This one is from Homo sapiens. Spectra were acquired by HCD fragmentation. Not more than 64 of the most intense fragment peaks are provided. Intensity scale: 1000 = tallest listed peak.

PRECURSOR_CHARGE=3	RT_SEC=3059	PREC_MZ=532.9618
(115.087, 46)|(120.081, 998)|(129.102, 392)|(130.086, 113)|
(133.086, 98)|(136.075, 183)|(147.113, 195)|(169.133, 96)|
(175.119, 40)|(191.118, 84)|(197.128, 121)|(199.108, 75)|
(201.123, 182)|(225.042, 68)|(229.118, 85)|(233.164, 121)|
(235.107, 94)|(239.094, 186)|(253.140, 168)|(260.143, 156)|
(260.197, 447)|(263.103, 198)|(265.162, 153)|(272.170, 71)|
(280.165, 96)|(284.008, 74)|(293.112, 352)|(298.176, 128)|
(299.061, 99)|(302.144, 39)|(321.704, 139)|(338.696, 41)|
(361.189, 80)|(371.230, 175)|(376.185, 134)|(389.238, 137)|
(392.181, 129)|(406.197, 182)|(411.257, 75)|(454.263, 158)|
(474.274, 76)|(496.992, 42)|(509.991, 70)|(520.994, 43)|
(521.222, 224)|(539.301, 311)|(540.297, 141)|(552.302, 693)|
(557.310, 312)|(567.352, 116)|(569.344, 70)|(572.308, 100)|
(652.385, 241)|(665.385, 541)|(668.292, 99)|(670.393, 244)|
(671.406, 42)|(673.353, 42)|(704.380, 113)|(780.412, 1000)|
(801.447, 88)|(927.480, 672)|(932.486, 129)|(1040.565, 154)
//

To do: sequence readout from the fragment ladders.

Precursor: m/z 532.9618; charge: 3+; neutral mass: 1595.864 Da.

Reading from the C-terminal end, the y series starts at water plus a proton (19.018):
y1 147.113: +128.095 = K
y2 260.197: +113.084 = L/I
y3 389.238: +129.041 = E
y4 552.302: +163.064 = Y
y5 665.385: +113.083 = L/I
y6 780.412: +115.027 = D
y7 927.480: +147.068 = F
y8 1040.565: +113.085 = L/I
From the last y ion to the whole peptide (MH+): 556.31 = unidentified residues

b ions, from the N-terminus, starting at a proton (1.007):
b2 260.143: +259.136 = tentatively K + M, order unknown
b3 361.189: +101.046 = T
b5 557.310: +196.121 = tentatively P + V, order unknown
b6 670.393: +113.083 = L/I
b8 932.486: +262.093 = tentatively D + F, or M + M, order unknown

The steps fix <gap 259.136>T<gap 196.121>LFDLYELK, where a mass stands for residues that they leave open. Any L could be I.

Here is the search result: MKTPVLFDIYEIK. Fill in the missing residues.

Gap 259.136 -> MK (259.135)
Gap 196.121 -> PV (196.121)
Peptide mass: 1595.863 Da (calculated).

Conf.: very high, 99%
Peak labels: 147.113 [y1]; 260.197 [y2]; 389.238 [y3]; 552.302 [y4]; 665.385 [y5]; 780.412 [y6]; 927.480 [y7]; 1040.565 [y8]; 260.143 [b2]; 361.189 [b3]; 557.310 [b5]; 670.393 [b6]; 932.486 [b8]; 129.102 [y1-H2O]; 130.086 [y1-NH3]; 371.230 [y3-H2O]; 539.301 [b5-H2O]; 652.385 [b6-H2O]; 169.133 [internal PV-CO]; 197.128 [internal PV]; 199.108 [internal TP]; 201.123 [internal DI-CO]; 229.118 [internal DI]; 235.107 [internal FD-CO]; 263.103 [internal FD]; 280.165 [internal TPV-H2O]; 293.112 [internal YE]; 298.176 [internal TPV]; 376.185 [internal LFD]; 392.181 [internal DIY]; 406.197 [internal IYE]; 411.257 [internal TPVL]; 521.222 [internal DIYE]; 572.308 [internal PVLFD]; 120.081 [imm F]; 136.075 [imm Y]